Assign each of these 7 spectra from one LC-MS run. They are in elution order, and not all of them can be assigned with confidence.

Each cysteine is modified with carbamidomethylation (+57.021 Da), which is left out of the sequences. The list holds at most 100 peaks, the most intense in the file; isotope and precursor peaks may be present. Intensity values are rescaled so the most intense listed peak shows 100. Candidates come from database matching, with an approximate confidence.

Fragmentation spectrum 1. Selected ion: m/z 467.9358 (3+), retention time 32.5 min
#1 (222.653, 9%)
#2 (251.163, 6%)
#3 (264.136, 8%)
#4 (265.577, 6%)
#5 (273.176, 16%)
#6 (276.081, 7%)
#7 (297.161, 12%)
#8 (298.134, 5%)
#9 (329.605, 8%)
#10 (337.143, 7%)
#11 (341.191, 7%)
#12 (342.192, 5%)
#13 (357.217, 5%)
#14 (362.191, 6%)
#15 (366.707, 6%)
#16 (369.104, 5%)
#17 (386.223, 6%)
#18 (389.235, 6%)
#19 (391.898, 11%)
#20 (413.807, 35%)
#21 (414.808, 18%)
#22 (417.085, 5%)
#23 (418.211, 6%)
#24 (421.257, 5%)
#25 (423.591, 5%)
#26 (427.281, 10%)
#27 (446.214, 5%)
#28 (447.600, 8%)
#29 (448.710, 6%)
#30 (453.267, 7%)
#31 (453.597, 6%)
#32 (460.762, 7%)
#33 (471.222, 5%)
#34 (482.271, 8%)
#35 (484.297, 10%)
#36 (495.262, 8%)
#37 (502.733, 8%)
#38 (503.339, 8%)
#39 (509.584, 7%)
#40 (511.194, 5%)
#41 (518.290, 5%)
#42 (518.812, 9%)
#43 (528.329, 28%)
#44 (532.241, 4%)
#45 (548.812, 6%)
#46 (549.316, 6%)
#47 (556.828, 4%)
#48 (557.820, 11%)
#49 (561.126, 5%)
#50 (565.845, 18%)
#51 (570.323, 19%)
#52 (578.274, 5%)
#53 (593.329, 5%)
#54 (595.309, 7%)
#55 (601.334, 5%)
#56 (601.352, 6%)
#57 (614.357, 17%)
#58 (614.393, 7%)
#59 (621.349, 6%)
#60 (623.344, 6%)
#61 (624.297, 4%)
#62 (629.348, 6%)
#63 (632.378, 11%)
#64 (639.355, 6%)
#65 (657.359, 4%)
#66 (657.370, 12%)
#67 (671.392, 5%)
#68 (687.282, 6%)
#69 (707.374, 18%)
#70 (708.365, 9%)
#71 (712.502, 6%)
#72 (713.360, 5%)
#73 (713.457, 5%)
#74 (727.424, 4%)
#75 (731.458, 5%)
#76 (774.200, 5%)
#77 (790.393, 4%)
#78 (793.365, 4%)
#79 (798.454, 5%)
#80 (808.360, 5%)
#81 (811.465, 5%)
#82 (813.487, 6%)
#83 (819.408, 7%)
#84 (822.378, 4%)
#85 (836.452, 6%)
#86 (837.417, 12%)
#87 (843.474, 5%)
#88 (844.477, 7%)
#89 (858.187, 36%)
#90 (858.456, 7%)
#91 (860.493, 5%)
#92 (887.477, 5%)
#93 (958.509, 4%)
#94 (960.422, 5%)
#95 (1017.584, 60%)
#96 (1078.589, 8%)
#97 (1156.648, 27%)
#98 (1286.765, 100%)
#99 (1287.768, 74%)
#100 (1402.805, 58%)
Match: DIRPFVETLRR, 99%
Elemental formula: C62H104N20O17; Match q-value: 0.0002; Protein match: Glycosyltransferase family 99 protein WbsX (CCNA_00669, A0A0H3C4C1); Protein positions: 653-663; Protein's organism: Caulobacter vibrioides; Neutral mass: 1400.786 Da
Fragment ions:
y3^2	222.653
y4^2	273.176
a3	357.217
y9^3	391.898
y3-NH3	427.281
y7^2	460.762
b4	482.271
y4-NH3	528.329
b10^2	614.357
b5	629.348
y5-NH3	657.370
b8	958.509
y8	1017.584
y9-NH3	1156.648
y10	1286.765
y10 13C	1287.768

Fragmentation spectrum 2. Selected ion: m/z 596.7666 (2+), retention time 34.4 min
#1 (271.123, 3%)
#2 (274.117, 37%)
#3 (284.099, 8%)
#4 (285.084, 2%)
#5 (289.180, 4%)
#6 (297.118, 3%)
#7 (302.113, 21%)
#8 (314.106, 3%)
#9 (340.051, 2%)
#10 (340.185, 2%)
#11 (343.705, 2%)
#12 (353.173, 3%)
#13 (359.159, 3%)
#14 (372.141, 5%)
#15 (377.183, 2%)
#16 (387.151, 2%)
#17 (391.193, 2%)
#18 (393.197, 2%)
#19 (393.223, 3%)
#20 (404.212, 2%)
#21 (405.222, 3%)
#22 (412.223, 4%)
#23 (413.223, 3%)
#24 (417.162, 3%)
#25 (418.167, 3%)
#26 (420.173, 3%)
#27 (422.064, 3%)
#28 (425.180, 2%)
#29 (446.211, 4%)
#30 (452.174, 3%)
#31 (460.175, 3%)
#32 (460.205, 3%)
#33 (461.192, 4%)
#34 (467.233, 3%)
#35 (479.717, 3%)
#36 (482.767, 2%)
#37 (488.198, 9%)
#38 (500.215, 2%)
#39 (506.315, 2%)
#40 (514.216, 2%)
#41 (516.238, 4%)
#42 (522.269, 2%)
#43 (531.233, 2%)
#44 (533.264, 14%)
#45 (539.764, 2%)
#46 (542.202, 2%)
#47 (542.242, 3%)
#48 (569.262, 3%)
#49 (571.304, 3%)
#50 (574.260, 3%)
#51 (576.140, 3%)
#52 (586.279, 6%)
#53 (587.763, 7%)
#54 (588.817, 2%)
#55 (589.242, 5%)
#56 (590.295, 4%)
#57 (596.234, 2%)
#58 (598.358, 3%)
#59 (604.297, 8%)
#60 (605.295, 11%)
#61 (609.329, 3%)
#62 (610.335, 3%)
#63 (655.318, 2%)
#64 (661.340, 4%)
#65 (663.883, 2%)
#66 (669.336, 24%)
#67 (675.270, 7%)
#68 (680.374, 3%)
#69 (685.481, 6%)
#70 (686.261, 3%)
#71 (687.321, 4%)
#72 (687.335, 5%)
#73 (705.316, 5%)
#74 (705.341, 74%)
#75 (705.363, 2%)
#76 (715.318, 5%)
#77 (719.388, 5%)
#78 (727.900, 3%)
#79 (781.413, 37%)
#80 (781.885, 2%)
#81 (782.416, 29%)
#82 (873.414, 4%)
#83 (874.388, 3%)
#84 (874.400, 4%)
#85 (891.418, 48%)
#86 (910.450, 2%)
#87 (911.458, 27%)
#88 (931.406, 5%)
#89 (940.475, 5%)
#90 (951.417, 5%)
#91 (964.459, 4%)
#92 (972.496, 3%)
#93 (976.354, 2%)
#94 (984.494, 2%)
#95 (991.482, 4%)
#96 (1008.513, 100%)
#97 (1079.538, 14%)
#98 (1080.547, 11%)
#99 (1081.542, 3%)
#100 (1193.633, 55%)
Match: DWWTAEDAAK, 99%
Elemental formula: C54H73N13O18; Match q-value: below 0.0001; Protein match: Zinc metalloprotease (CCNA_03619, A0A0H3CCN8); Protein positions: 564-573; Protein's organism: Caulobacter vibrioides; Neutral mass: 1191.519 Da
Fragment ions:
a2	274.117
b2-H2O	284.099
b2	302.113
y7^2	353.173
int AEDA	387.151
y4	404.212
int TAED	417.162
y8^2	446.211
a3	460.205
b3	488.198
y5-NH3	516.238
y5	533.264
y6-H2O	586.279
precursor-H2O^2	587.763
b4	589.242
y6	604.297
y7-H2O	687.335
y7	705.341
y8-H2O	873.414
y8-NH3	874.400
y8	891.418
Further peaks fit a co-eluting peptide: GKPEIFEAFR, 2+, precursor 597.32. Ions: y3 393.223, y4 522.269, y5 669.336, y6 782.416, y7 911.458, y8 1008.513

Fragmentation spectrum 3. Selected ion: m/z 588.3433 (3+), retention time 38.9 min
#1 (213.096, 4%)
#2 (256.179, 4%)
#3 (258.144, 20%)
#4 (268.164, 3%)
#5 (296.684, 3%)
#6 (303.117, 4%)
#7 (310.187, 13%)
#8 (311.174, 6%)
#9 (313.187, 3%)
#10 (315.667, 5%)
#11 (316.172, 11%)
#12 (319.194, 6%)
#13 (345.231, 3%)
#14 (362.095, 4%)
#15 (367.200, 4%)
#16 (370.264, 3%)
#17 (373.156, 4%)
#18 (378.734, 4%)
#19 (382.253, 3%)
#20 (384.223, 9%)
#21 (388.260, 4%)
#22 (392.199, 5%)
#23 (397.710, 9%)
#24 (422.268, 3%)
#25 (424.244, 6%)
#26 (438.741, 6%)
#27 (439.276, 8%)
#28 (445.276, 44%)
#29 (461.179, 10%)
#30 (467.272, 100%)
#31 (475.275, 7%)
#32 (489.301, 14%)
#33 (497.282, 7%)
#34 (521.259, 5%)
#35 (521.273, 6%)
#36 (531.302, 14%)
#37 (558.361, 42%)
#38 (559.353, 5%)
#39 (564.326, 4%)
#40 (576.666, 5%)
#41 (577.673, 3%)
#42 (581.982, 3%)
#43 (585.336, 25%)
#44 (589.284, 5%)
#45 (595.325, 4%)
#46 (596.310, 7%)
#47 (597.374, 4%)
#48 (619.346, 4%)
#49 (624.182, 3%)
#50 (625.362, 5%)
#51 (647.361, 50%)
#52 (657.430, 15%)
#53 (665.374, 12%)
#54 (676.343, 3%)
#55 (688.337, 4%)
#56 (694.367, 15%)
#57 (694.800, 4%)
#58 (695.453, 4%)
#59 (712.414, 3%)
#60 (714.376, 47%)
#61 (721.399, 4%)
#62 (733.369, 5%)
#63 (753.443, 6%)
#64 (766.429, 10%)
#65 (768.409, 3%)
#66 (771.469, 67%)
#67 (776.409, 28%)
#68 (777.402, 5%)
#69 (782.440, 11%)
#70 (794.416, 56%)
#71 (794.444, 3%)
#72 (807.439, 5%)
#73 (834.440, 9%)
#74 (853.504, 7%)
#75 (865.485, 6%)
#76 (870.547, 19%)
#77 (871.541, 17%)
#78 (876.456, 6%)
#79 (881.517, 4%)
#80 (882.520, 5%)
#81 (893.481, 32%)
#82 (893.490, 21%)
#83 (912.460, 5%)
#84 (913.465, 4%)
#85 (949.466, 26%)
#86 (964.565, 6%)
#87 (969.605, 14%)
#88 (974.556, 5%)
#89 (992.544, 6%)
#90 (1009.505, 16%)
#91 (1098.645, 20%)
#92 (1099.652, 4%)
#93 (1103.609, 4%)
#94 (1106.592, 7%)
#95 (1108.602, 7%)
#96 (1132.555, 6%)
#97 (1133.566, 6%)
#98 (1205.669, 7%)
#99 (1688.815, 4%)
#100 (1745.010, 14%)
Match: RVPNPTEVVNVLGIQK, 99%
Elemental formula: C78H135N23O23; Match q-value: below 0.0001; Protein match: M28 Zn-Peptidase (CCNA_00933, A0A0H3C4Z2); Protein positions: 111-126; Protein's organism: Caulobacter vibrioides; Neutral mass: 1762.008 Da
Fragment ions:
b2	256.179
y2-NH3	258.144
int VVN	313.187
int NVLG	384.223
y3	388.260
b7^2	397.710
b8-NH3^2	438.741
a4	439.276
y4	445.276
b4	467.272
y5	558.361
b5	564.326
b6-H2O	647.361
y6	657.430
b6	665.374
y7	771.469
b7-H2O	776.409
b7-NH3	777.402
b7	794.416
y8-NH3	853.504
a8	865.485
y8	870.547
b8-NH3	876.456
b8	893.481
y9	969.605
b9-H2O	974.556
b9	992.544
y10	1098.645
y10 13C	1099.652
b10	1106.592
b11	1205.669

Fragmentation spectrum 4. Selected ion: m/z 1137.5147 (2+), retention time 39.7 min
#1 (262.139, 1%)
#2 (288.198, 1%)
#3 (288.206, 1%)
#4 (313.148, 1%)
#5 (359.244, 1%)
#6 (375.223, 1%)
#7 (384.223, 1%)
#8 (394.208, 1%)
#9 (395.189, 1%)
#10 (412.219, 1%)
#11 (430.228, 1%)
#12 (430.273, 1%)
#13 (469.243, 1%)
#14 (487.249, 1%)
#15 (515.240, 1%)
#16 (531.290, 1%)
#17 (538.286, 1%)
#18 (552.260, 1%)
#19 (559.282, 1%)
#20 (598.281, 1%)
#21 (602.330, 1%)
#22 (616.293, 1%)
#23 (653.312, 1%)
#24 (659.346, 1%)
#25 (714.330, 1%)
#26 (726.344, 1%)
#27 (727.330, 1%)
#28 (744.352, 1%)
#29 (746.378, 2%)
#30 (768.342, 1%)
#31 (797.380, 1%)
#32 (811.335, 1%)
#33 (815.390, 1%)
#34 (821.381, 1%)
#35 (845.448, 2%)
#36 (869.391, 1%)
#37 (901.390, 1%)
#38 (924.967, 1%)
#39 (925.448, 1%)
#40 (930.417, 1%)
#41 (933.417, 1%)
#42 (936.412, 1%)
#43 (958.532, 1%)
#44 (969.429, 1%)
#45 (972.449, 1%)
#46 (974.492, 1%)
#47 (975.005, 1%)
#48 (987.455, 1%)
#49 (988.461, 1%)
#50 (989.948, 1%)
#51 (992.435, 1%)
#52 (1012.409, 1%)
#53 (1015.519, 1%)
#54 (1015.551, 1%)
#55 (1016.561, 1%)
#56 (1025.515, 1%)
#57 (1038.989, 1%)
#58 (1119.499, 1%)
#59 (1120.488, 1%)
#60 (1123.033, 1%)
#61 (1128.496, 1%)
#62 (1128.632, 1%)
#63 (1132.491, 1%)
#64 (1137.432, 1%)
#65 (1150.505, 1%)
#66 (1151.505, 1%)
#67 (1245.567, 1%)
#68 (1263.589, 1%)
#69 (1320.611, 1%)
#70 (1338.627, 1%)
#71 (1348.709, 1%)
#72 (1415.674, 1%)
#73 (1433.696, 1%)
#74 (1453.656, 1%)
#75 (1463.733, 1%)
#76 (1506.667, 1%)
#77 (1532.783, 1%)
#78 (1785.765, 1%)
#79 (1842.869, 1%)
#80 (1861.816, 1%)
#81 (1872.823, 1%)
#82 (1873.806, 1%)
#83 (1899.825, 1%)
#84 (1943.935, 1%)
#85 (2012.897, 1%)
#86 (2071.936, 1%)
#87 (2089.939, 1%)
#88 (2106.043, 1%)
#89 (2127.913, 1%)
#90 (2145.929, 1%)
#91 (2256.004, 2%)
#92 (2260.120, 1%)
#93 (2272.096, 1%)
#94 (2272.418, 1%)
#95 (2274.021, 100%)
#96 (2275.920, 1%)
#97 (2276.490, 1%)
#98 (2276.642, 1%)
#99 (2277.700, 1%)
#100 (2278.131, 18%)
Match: SPNIFFDDVAREDDDYLDK, 60%; other, 40%
Neutral mass: 2273.015 Da
Fragment ions:
y2	262.139
y3	375.223
a4	384.223
b4-H2O	394.208
b4-NH3	395.189
b4	412.219
a5	531.290
y4	538.286
b5	559.282
y5	653.312
y12^2	727.330
y6	768.342
b7	821.381
b8	936.412
y8	1012.409
precursor-H2O^2	1128.496
y9-H2O	1150.505
y9-H2O 13C	1151.505
b11-NH3	1245.567
y11-H2O	1320.611
y11	1338.627
y12	1453.656
b13	1506.667
b16	1899.825
b17	2012.897
y17-H2O	2071.936
y17	2089.939
b18	2127.913
precursor	2274.021

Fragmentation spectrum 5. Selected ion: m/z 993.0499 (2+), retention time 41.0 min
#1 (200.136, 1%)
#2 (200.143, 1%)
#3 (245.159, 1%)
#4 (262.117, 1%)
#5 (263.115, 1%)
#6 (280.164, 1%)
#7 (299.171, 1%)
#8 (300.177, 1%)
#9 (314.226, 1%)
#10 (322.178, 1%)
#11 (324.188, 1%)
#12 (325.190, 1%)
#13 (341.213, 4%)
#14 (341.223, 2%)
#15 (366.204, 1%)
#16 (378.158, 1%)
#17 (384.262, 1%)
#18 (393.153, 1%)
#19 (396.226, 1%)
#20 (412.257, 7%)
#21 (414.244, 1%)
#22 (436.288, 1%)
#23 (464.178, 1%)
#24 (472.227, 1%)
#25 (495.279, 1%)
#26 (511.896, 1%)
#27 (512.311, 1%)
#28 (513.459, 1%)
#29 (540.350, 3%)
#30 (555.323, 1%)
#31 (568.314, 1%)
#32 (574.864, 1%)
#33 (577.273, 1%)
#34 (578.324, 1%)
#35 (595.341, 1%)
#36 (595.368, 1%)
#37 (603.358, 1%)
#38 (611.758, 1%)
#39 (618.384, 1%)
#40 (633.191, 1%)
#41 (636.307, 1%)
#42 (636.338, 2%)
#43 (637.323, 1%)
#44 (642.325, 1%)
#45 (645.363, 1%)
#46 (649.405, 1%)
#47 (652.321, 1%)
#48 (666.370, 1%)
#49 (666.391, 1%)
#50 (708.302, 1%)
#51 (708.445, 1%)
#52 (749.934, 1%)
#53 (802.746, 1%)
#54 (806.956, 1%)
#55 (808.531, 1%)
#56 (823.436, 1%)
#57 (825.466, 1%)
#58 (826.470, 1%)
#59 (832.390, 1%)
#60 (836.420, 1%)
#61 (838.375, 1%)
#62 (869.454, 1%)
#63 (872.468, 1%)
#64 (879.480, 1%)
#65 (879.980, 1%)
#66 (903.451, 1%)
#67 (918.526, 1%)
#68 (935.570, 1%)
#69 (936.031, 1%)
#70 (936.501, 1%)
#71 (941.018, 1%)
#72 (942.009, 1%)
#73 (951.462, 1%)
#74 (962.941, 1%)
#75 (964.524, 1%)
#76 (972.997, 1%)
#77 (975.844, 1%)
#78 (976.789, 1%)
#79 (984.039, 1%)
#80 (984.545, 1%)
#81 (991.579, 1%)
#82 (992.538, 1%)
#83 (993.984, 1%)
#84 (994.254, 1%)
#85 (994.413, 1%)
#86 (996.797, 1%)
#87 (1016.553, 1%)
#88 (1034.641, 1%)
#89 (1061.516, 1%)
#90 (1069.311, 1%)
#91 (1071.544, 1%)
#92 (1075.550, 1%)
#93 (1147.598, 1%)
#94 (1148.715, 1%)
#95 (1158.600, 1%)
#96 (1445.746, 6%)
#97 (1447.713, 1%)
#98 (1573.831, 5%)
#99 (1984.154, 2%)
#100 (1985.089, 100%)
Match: NLLAKPANLVISDFNMPK, 90%
Elemental formula: C90H149N23O25S; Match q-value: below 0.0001; Protein match: Chemotaxis receiver domain protein cheYII (CCNA_00446, A0A0H3C4P3); Protein positions: 46-63; Protein's organism: Caulobacter vibrioides; Neutral mass: 1984.085 Da
Fragment ions:
a2	200.136
int ANL	299.171
b3-NH3	324.188
b3	341.223
a4	384.262
int PANL	396.226
b4	412.257
int SDFN	464.178
y4-NH3	472.227
b5	540.350
y5	636.307
b13-H2O^2	666.391
b7	708.445
y7	838.375
y16^2	879.480
y16^2 13C	879.980
b9-NH3	918.526
b9	935.570
y17^2	936.031
y8	951.462
precursor-H2O^2	984.039
precursor-H2O^2 13C	984.545
b10	1034.641
y13	1445.746
y14	1573.831
precursor	1985.089

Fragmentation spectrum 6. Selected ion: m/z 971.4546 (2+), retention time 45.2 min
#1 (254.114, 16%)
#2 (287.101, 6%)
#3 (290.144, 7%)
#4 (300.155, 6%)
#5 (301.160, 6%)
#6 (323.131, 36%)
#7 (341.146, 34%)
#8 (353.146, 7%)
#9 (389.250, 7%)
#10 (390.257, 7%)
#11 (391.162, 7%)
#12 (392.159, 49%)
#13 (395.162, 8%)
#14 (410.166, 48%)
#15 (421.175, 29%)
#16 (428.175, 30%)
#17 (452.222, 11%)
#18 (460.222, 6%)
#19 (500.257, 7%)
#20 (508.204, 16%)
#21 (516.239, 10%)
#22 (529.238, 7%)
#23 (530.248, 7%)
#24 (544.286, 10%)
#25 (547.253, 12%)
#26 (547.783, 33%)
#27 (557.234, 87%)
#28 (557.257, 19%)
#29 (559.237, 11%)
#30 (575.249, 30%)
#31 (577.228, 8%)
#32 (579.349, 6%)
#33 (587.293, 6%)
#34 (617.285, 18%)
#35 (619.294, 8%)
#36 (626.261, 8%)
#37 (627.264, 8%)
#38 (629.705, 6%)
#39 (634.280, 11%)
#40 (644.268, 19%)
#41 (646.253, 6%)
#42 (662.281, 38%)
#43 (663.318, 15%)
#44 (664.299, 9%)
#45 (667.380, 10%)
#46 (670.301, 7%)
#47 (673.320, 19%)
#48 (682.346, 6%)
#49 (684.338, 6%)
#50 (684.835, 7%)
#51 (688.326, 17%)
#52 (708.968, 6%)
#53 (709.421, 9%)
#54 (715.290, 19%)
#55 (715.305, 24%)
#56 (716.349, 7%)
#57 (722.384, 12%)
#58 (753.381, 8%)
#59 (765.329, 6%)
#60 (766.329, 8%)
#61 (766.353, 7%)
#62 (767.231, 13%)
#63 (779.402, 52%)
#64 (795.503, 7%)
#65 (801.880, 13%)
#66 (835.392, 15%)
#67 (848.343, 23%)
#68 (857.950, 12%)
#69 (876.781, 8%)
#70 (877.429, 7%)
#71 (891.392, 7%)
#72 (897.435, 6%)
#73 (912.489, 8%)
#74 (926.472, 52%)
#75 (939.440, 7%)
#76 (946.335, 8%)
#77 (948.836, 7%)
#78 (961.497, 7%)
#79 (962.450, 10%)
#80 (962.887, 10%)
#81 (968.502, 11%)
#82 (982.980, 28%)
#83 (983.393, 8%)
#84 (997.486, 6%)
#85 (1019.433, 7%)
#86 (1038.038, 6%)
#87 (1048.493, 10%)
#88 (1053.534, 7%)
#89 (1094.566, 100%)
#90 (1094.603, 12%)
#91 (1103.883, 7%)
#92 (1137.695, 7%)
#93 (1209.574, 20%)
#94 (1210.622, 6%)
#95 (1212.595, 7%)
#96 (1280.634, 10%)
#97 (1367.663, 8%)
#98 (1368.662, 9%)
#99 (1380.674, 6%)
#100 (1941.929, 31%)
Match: GLEMIEASYLFATPEDR, 90%
Elemental formula: C86H132N20O29S; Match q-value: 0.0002; Protein match: 1-deoxy-D-xylulose 5-phosphate reductoisomerase (dxr, B8GWR7); Protein positions: 222-238; Protein's organism: Caulobacter vibrioides; Neutral mass: 1940.895 Da
Fragment ions:
y2	290.144
b3	300.155
y4	516.239
b5	544.286
y5	617.285
y6-H2O	670.301
b6	673.320
y6	688.326
y7	835.392
precursor-H2O^2	962.450
precursor	1941.929

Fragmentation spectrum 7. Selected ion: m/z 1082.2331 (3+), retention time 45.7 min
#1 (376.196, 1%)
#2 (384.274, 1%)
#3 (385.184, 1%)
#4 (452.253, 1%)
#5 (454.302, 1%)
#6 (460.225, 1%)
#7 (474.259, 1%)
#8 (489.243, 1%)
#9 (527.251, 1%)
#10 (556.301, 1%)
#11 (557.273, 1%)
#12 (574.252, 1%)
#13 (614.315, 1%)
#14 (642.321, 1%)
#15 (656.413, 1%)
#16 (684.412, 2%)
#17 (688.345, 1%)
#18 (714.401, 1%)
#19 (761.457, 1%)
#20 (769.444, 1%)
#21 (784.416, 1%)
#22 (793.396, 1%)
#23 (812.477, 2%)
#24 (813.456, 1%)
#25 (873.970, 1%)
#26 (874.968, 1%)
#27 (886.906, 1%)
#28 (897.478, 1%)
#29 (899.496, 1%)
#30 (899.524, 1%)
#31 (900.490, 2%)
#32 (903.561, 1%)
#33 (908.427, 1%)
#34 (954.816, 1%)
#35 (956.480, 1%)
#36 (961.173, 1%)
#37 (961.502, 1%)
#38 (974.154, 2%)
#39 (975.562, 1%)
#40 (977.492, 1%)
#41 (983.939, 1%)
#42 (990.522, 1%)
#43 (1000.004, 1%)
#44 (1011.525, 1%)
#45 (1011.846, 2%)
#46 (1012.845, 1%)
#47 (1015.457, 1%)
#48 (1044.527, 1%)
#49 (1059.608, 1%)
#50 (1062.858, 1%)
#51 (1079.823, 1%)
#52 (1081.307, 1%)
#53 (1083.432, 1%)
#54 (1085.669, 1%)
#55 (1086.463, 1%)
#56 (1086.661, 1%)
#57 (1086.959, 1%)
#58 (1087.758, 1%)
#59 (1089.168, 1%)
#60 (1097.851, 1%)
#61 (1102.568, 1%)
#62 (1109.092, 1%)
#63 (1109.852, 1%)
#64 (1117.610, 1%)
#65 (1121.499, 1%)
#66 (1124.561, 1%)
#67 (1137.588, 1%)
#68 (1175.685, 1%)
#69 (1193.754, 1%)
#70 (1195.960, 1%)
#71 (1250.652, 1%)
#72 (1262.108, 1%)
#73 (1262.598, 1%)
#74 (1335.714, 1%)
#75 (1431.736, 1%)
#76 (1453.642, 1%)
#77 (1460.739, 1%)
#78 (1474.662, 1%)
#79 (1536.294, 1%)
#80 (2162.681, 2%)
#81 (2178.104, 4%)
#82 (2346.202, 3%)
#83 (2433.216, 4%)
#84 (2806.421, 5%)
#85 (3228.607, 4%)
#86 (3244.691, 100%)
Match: LVIGGPFQSPAPFMGPVIDAHAAAQVLAAQDR, 60%; other, 40%
Neutral mass: 3243.677 Da
Fragment ions:
y4	489.243
a7	656.413
b7	684.412
b8	812.477
b9	899.496
y8	900.490
y30^3	1011.525
b23^2	1137.588
y12	1250.652
y28^2	1431.736
y21	2178.104
y23	2346.202
y24	2433.216
precursor	3244.691

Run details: The sample comes from Caulobacter vibrioides NA1000. The sample: strain: NA1000; material: whole cells. The proteins were cleaved with trypsin. Spectra were acquired on timsTOF Pro.